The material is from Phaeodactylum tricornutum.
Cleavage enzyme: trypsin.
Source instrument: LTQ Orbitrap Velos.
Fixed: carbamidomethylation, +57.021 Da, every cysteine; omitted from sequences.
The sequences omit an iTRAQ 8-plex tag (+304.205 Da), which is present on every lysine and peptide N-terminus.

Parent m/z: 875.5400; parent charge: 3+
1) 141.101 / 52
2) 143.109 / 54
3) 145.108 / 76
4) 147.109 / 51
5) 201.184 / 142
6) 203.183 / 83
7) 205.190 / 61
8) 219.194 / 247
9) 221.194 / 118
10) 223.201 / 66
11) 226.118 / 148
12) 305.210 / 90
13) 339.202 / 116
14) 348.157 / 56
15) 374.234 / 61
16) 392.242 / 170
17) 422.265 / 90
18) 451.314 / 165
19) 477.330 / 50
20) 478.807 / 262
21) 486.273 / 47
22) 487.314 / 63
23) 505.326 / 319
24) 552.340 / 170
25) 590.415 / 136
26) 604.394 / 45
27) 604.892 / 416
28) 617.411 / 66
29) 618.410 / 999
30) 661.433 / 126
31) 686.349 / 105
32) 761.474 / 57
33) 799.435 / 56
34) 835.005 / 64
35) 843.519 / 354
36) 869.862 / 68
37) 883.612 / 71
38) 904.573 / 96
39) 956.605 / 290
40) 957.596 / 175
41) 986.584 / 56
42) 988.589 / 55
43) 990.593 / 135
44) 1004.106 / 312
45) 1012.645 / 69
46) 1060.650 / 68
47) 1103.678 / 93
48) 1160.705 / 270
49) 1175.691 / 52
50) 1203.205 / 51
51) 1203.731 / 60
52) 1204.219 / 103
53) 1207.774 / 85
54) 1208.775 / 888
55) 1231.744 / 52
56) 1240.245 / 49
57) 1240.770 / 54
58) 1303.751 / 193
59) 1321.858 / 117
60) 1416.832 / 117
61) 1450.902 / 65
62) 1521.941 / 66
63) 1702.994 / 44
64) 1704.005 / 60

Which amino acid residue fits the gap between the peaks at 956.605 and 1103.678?
Observed 147.073, residue mass 147.068, matched to phenylalanine (F).

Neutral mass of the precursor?
Multiplying (m/z − 1.00728) by 3 gives a neutral mass of 2623.598 Da.

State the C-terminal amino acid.
Residue: lysine (K).

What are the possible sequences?
SLLPQIFAQ[+0.9840]LPVEKK - 95%

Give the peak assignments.
226.118 int(PQ), 305.210 cleaved tag, 339.202 int(LPQ), 392.242 b1, 451.314 y1, 477.330 a2, 487.314 b2-H2O, 505.326 b2, 590.415 a3, 604.892 y5^2, 618.410 b3, 661.433 y6^2, 686.349 int(PQIFAQ[+0.9840]), 761.474 y8^2, 835.005 y9^2, 843.519 b5, 869.862 p-NH3^3, 883.612 y2, 956.605 b6, 1004.106 y12^2, 1060.650 y13^2, 1103.678 b7, 1208.775 y5, 1303.751 b9, 1321.858 y6, 1416.832 b10, 1450.902 y7, 1521.941 y8

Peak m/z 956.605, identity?
For m/z 956.605, the assignment is b6: the first 6 residues (SLLPQI), charge 1+.